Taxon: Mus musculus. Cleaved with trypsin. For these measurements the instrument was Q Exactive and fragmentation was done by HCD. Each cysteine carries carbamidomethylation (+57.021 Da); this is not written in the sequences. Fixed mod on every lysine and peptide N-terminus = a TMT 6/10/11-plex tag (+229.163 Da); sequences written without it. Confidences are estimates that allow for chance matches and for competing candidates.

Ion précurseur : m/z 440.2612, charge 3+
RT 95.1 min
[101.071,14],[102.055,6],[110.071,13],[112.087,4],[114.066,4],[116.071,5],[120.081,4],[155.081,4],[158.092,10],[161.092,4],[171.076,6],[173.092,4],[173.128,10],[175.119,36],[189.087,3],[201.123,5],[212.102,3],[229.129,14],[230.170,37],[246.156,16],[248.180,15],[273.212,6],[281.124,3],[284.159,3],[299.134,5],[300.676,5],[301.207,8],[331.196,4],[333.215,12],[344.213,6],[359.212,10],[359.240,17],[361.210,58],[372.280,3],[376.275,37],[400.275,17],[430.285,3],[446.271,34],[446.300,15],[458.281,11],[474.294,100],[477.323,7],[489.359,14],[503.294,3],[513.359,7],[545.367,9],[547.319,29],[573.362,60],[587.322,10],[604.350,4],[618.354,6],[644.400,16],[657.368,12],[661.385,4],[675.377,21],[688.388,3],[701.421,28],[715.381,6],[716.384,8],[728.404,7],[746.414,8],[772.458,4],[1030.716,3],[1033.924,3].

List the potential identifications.
MLVAGATSIAR (prob. 0.99)

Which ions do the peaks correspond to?
R-NH3 immonium 112.087, internal-AT-H2O 155.081, y1-NH3+ 158.092, internal-TS-CO 161.092, internal-TS-H2O 171.076, internal-AT 173.092, internal-SI-CO 173.128, y1+ 175.119, internal-TS 189.087, internal-SI 201.123, y2-NH3+ 229.129, whole tag 230.170, y2+ 246.156, y6-H2O++ 300.676, a1+ 333.215, y3+ 359.240, b1+ 361.210, y4+ 446.271, a2+ 446.300, b2+ 474.294, a3+ 545.367, y5+ 547.319, b3+ 573.362, y6+ 618.354, b4+ 644.400, y7-H2O+ 657.368, y7+ 675.377, b5+ 701.421, y8-H2O+ 728.404, y8+ 746.414, b6+ 772.458

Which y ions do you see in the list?
y1, y2, y3, y4, y5, y6, y7 and y8.

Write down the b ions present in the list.
b1, b2, b3, b4, b5 and b6.

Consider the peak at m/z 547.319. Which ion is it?
The peak at m/z 547.319 is the ion y5+, which here means the last 5 residues (TSIAR), charge 1+.